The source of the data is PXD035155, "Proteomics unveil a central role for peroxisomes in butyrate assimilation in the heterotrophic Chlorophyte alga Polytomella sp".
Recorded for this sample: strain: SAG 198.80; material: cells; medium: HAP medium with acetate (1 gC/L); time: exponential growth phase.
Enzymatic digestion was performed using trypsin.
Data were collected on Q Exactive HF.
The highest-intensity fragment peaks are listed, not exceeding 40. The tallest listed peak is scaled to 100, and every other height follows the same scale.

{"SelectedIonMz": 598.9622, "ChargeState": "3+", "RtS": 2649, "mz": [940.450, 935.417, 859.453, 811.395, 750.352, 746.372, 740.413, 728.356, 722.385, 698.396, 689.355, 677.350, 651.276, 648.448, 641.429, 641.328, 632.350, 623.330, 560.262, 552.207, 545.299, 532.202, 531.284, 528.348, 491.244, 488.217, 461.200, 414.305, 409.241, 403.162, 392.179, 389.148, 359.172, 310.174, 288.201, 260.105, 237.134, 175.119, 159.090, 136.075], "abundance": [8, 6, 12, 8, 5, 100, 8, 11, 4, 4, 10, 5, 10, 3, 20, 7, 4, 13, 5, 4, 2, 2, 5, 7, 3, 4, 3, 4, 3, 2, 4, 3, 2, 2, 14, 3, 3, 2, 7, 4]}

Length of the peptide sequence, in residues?
16 residues in total.

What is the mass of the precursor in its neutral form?
1793.865 Da = 3 × (m/z − 1.00728).

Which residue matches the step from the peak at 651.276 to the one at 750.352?
It works out to 99.076, which fits valine (V) (residue mass 99.068).

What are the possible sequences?
  VC(+57.02)VEYVWIGGTGADLR (almost certain)

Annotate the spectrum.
{"imm Y": 136.075, "imm W": 159.090, "y1": 175.119, "b2": 260.105, "y2": 288.201, "b3": 359.172, "internal-C(+57.02)VE": 389.148, "internal-VEY": 392.179, "b4": 488.217, "internal-VEYV": 491.244, "y5": 531.284, "internal-C(+57.02)VEY": 552.207, "b5": 651.276, "y7": 689.355, "y8-H2O": 728.356, "y8": 746.372, "b6": 750.352, "y9": 859.453}